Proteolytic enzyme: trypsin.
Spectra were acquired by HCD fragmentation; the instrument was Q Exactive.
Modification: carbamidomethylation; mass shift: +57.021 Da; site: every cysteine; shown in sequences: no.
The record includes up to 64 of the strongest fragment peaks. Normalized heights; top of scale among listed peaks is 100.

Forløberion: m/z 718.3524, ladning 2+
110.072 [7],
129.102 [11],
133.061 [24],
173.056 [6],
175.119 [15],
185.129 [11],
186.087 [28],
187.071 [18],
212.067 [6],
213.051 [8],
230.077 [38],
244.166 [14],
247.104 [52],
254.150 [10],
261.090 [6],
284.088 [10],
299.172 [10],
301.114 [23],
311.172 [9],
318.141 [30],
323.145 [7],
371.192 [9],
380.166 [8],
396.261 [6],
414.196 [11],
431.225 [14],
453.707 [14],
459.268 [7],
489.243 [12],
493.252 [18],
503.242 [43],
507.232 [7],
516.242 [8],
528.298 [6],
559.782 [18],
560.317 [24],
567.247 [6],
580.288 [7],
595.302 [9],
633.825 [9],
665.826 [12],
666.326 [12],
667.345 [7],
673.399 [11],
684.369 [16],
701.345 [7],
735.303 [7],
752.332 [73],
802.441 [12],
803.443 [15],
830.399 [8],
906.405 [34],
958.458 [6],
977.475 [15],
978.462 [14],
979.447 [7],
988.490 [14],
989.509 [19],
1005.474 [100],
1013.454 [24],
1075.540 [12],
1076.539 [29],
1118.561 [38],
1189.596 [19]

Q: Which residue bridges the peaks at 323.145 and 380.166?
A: Gap 57.021: glycine (G), residue mass 57.021.

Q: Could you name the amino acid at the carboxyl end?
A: Asparagine (N).

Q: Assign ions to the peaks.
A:
133.061 y1 +N
247.104 y2 +N
318.141 y3 +A
431.225 y4 +I
684.369 y7 +PGV
186.087 b2 +AN
323.145 b3 +H
380.166 b4 +G
493.252 b5 +I
580.288 b6 +S
752.332 b8 +GD
906.405 b10 +PG
453.707 b10(2+)
1005.474 b11 +V
503.242 b11(2+)
1118.561 b12 +I
559.782 b12(2+)
1189.596 b13 +A
595.302 b13(2+)
230.077 y2-NH3
301.114 y3-NH3
414.196 y4-NH3
667.345 y7-NH3
735.303 b8-NH3
977.475 a11
173.056 internal GD
185.129 internal IA
254.150 internal PGV
299.172 internal IAN
110.072 H immonium

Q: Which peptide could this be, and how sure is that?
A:
  ANHGISGDPGVIANN | 0.99

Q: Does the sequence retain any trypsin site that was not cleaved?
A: None.

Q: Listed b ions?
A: b2, b3, b4, b5, b6, b8, b10, b11, b12 and b13.

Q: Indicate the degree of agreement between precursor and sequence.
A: Compared with the calculated m/z (718.3499), the error amounts to +3.5 ppm.